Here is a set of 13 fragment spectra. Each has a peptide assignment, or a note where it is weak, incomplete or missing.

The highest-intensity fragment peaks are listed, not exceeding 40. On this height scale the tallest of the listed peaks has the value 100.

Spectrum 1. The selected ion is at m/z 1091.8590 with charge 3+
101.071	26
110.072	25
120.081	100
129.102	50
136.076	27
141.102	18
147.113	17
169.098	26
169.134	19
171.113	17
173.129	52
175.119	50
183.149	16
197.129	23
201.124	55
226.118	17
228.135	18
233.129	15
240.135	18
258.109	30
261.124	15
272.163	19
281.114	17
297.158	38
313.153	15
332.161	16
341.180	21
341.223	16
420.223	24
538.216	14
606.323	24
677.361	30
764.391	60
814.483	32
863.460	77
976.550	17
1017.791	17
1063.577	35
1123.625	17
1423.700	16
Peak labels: 175.119: y(1)+ | 420.223: y(4)+ | 606.323: y(6)+ | 677.361: y(7)+ | 764.391: y(8)+ | 863.460: y(9)+ | 976.550: y(10)+ | 1063.577: y(11)+ | 1423.700: y(15)+ | 201.124: b(2)+ | 272.163: b(3)+ | 814.483: b(8)+ | 341.180: b(4)-H2O+ | 1123.625: b(11)-H3PO4+ | 173.129: a(2)+ | 141.102: internal-PA-CO | 169.098: internal-PA
Plausible peptides:
  SIASISVRPET(ph)PASEMISDSASIVSASVSASR via the M+1 peak 75%
  SIASISVRPETPAS(ph)EMISDSASIVSASVSASR via the M+1 peak 5%
  none of these 20%
Same sequence; the site is what is uncertain.

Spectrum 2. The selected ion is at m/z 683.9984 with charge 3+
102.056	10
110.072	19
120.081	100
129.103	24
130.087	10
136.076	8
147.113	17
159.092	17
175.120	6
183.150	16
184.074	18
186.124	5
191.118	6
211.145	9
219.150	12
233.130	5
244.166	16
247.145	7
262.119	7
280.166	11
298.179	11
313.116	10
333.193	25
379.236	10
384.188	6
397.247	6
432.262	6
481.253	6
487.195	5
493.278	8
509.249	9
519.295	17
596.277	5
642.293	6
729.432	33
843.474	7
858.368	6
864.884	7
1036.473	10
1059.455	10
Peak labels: 147.113: y(1)+ | 333.193: y(2)+ | 432.262: y(3)+ | 519.295: y(4)+ | 729.432: y(6)+ | 843.474: y(7)+ | 509.249: b(5)+ | 596.277: b(6)+ | 858.368: b(8)+ | 1059.455: b(10)+ | 129.103: y(1)-H2O+ | 130.087: y(1)-NH3+ | 481.253: a(5)+ | 183.150: internal-PI-CO | 211.145: internal-PI | 262.119: internal-NF | 280.166: internal-PIS-H2O | 298.179: internal-PIS | 397.247: internal-PISV | 487.195: internal-HSFD | 110.072: immonium H | 120.081: immonium F | 159.092: immonium W
Plausible peptides:
  GSNIHSFDSNFNPISVWK via the M+1 peak 98%

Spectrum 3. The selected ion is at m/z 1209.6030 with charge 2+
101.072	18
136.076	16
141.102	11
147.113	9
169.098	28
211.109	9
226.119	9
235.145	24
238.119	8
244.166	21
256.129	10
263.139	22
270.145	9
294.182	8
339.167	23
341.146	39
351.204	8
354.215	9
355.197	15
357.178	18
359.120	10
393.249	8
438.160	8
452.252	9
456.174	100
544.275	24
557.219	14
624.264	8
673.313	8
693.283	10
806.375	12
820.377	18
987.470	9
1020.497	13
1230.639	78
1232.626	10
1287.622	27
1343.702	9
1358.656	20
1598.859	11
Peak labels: 147.113: y(1)+ | 244.166: y(2)+ | 544.275: y(5)+ | 673.313: y(6)+ | 820.377: y(7)+ | 1020.497: y(9)+ | 1230.639: y(11)+ | 1343.702: y(12)+ | 1598.859: y(15)+ | 263.139: b(2)+ | 354.215: y(3)-H2O+ | 355.197: y(3)-NH3+ | 235.145: a(2)+ | 226.119: internal-PAG | 238.119: internal-PAS-H2O | 256.129: internal-PAS | 270.145: internal-TPA | 341.146: internal-DQP | 359.120: internal-AGDD | 456.174: internal-PAGDD | 101.072: immonium Q | 136.076: immonium Y
Plausible peptides:
  VYTPAGDDPASIPITVFEGDQPK via the M+1 peak 90%

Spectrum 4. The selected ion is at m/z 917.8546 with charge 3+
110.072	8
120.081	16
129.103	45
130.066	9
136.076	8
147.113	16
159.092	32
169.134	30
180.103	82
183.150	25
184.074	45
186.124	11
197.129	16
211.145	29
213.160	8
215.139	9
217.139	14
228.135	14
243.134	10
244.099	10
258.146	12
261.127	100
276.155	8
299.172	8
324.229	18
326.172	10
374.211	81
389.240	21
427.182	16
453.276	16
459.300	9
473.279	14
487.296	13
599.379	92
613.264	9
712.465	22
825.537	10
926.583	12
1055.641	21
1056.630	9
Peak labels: 147.113: y(1)+ | 276.155: y(2)+ | 389.240: y(3)+ | 599.379: y(5)+ | 712.465: y(6)+ | 825.537: y(7)+ | 926.583: y(8)+ | 1055.641: y(9)+ | 261.127: b(2)+ | 374.211: b(3)+ | 487.296: b(4)+ | 129.103: y(1)-H2O+ | 258.146: y(2)-H2O+ | 130.066: y(2)-NH3++ | 197.129: b(2)-CH4SO+ | 459.300: a(4)+ | 183.150: internal-LP-CO | 186.124: internal-GK | 211.145: internal-LP | 213.160: internal-LV | 215.139: internal-TL | 228.135: internal-VQ | 243.134: internal-IE | 299.172: internal-VQA | 324.229: internal-LLP | 427.182: internal-PVDD | 473.279: internal-M(ox)LLV | 613.264: internal-PVDDW | 159.092: immonium W
Plausible peptides:
  IM(ox)LLVQAGKPVDDWIETLLPLLEK via the M+1 peak 90%

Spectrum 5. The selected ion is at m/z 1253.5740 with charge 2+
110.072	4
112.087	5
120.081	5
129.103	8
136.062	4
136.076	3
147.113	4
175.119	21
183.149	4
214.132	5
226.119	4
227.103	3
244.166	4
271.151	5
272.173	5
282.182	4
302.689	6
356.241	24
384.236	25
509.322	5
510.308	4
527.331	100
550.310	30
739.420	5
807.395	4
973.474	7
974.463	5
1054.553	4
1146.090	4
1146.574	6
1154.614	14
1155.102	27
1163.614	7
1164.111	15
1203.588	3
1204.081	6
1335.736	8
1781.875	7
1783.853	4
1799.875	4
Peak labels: 175.119: y(1)+ | 527.331: y(5)+ | 739.420: y(7)+ | 1054.553: y(10)+ | 1335.736: y(13)+ | 214.132: b(2)+ | 271.151: b(3)+ | 384.236: b(4)+ | 510.308: y(5)-NH3+ | 550.310: b(6)-H3PO4+ | 807.395: b(8)-H3PO4+ | 356.241: a(4)+ | 1203.588: prec-H3PO4++ | 282.182: internal-PAI | 112.087: immonium R-NH3 | 1204.081: prec-H3PO4++ M+1
Plausible peptides:
  RGGIPS(ph)PC(cam)PS(ph)PAISEVPDPLAAR via the M+2 peak 90%

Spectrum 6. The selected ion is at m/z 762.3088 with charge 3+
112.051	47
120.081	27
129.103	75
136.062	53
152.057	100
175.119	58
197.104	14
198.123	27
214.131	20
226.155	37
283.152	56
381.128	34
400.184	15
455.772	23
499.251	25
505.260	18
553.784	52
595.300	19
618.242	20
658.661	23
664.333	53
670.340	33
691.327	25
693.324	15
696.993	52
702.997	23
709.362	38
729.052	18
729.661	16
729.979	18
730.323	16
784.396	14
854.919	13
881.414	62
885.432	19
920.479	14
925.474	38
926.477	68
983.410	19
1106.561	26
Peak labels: 175.119: y(1)+ | 709.362: y(7)+ | 881.414: y(9)+ | 505.260: y(10)++ | 1106.561: y(11)+ | 553.784: y(11)++ | 214.131: b(2)+ | 381.128: b(3)+ | 595.300: y(12)-H3PO4++ | 197.104: b(2)-NH3+ | 283.152: b(3)-H3PO4+ | 618.242: b(6)-H3PO4+ | 729.661: prec-H3PO4+++ | 120.081: immonium F
Plausible peptides:
  GRS(ph)PGT(ph)GPQT(ph)PKGDGSFAATR 90%

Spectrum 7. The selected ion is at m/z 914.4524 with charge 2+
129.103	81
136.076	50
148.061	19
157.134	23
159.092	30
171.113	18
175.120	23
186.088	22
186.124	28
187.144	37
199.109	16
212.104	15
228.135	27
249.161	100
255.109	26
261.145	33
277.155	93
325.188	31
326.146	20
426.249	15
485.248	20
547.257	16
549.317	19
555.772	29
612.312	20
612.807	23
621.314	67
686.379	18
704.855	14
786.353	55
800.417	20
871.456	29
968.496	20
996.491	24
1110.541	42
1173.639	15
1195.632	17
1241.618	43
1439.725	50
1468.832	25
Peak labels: 148.061: y(1)+ | 261.145: y(2)+ | 786.353: b(6)+ | 996.491: b(8)+ | 1110.541: b(9)+ | 555.772: b(9)++ | 612.312: b(10)++ | 704.855: b(12)++ | 547.257: b(9)-NH3++ | 968.496: a(8)+ | 325.188: internal-NPL | 485.248: internal-DRVN | 159.092: immonium W
Plausible peptides:
  WDDRVNPLNINASAIE via the M+1 peak 90%

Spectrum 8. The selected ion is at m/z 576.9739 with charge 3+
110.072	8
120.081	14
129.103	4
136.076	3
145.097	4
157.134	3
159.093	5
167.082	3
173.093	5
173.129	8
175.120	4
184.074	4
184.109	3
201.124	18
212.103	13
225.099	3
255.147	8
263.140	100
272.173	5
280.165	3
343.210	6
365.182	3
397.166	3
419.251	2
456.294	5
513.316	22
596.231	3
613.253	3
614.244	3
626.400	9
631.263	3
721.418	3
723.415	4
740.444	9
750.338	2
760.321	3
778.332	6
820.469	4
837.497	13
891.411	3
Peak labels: 175.120: y(1)+ | 272.173: y(2)+ | 343.210: y(3)+ | 456.294: y(4)+ | 513.316: y(5)+ | 626.400: y(6)+ | 740.444: y(7)+ | 837.497: y(8)+ | 419.251: y(8)++ | 397.166: b(3)+ | 631.263: b(5)+ | 778.332: b(6)+ | 255.147: y(2)-NH3+ | 723.415: y(7)-NH3+ | 820.469: y(8)-NH3+ | 613.253: b(5)-H2O+ | 614.244: b(5)-NH3+ | 760.321: b(6)-H2O+ | 750.338: a(6)+ | 184.109: internal-PN-CO | 212.103: internal-PN | 225.099: internal-HS | 110.072: immonium H | 120.081: immonium F
Plausible peptides:
  QMHSFFIPNLGLAPR via the M+1 peak 99%

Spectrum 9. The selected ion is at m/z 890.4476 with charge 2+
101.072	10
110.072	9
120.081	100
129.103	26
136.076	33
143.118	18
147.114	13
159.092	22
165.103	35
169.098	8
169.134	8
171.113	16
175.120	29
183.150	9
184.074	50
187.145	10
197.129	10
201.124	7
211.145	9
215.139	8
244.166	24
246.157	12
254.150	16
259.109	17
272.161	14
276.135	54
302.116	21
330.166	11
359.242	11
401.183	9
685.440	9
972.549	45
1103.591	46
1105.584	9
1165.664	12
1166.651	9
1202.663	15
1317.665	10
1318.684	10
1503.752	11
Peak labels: 175.120: y(1)+ | 246.157: y(2)+ | 359.242: y(3)+ | 685.440: y(6)+ | 972.549: y(9)+ | 1103.591: y(10)+ | 1202.663: y(11)+ | 1503.752: y(13)+ | 276.135: b(2)+ | 259.109: b(2)-NH3+ | 302.116: internal-WD | 401.183: internal-WDV | 101.072: immonium Q | 120.081: immonium F | 159.092: immonium W
Plausible peptides:
  FQWDVMGTENLVIAR via the M+1 peak 99%

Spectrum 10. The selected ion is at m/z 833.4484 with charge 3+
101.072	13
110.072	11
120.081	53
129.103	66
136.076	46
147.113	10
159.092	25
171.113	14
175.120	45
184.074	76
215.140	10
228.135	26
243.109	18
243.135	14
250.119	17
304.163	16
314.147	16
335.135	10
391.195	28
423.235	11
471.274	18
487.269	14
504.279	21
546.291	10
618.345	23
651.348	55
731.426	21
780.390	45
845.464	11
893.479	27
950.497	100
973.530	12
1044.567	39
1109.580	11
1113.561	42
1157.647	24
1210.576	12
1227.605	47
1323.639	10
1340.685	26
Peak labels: 175.120: y(1)+ | 304.163: y(2)+ | 391.195: y(3)+ | 504.279: y(4)+ | 651.348: y(5)+ | 780.390: y(6)+ | 893.479: y(7)+ | 950.497: y(8)+ | 1113.561: y(9)+ | 1227.605: y(10)+ | 1340.685: y(11)+ | 471.274: b(4)+ | 618.345: b(5)+ | 731.426: b(6)+ | 845.464: b(7)+ | 423.235: b(7)++ | 973.530: b(8)+ | 487.269: b(8)++ | 1044.567: b(9)+ | 1157.647: b(10)+ | 1210.576: y(10)-NH3+ | 171.113: internal-GL | 215.140: internal-LE-CO | 228.135: internal-LN | 243.109: internal-NQ | 243.135: internal-LE | 314.147: internal-NQA | 335.135: internal-NYG | 101.072: immonium Q | 120.081: immonium F | 136.076: immonium Y | 159.092: immonium W
Plausible peptides:
  KWGVFLNQAIINYGLEFLSER via the M+1 peak 99%

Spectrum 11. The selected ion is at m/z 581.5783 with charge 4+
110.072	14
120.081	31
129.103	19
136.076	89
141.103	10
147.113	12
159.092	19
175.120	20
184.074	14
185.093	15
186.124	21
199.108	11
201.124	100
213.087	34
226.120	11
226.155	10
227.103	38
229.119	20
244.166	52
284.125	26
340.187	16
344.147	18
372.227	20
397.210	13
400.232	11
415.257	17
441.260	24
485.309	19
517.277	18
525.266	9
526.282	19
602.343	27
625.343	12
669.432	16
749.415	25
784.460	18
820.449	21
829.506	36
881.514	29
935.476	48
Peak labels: 147.113: y(1)+ | 244.166: y(2)+ | 372.227: y(4)+ | 485.309: y(5)+ | 669.432: y(7)+ | 784.460: y(8)+ | 881.514: y(9)+ | 441.260: y(9)++ | 400.232: b(3)+ | 625.343: b(5)+ | 526.282: b(9)++ | 129.103: y(1)-H2O+ | 226.155: y(2)-H2O+ | 517.277: b(9)-H2O++ | 226.120: internal-GAP | 284.125: internal-PDA | 340.187: internal-PEL | 397.210: internal-LPDA | 136.076: immonium Y
Plausible peptides:
  RKDPQPELSIYLPDAIIGAPK via the M+2 peak 99%

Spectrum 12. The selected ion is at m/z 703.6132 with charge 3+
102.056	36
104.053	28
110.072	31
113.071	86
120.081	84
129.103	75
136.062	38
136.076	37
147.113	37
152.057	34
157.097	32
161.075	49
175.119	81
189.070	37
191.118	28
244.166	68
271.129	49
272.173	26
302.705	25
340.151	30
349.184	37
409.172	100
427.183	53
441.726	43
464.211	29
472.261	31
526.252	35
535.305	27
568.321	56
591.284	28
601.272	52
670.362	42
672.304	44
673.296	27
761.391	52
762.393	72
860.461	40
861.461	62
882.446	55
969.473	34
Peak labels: 175.119: y(1)+ | 349.184: y(3)+ | 464.211: y(4)+ | 601.272: y(5)+ | 672.304: y(6)+ | 882.446: y(8)+ | 441.726: y(8)++ | 969.473: y(9)+ | 189.070: b(2)+ | 161.075: a(2)+ | 102.056: immonium E | 104.053: immonium M | 110.072: immonium H
Plausible peptides:
  GMAS(ph)AES(ph)LTMSPLAHDSSR via the M+1 peak 35%
  GMASAES(ph)LT(ph)MSPLAHDSSR via the M+1 peak 25%
  GMAS(ph)AESLT(ph)MSPLAHDSSR via the M+1 peak 20%
  none of these 20%
Same sequence; the site is what is uncertain.

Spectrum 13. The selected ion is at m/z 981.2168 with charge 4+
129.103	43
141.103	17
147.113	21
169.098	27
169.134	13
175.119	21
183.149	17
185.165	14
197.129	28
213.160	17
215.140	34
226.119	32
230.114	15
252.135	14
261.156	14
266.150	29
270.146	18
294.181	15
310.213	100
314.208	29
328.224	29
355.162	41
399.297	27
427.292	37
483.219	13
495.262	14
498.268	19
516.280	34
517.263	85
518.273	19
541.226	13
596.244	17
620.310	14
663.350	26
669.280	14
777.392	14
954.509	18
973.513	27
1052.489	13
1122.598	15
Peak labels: 147.113: y(1)+ | 261.156: y(2)+ | 495.262: y(4)+ | 663.350: y(6)+ | 777.392: y(7)+ | 973.513: y(9)+ | 129.103: y(1)-H2O+ | 541.226: b(5)-NH3+
Plausible peptides:
  SN(deam)QNLNAGVT(ph)PAADADQPQEPPAPATPITPVNPASFNK via the M+1 peak 15%
  SNQNLNAGVT(ph)PAADADQPQEPPAPATPITPVNPASFNK via the M+2 peak 10%
  SNQN(deam)LNAGVT(ph)PAADADQPQEPPAPATPITPVNPASFNK via the M+1 peak 5%
  none of these 70%
A deamidated peptide is hard to tell from a heavier isotope of the unmodified one.

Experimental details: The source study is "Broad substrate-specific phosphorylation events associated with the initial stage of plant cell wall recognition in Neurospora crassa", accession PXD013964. Sample species: Neurospora crassa. Digested with trypsin. The experiment used Q Exactive as its mass spectrometer.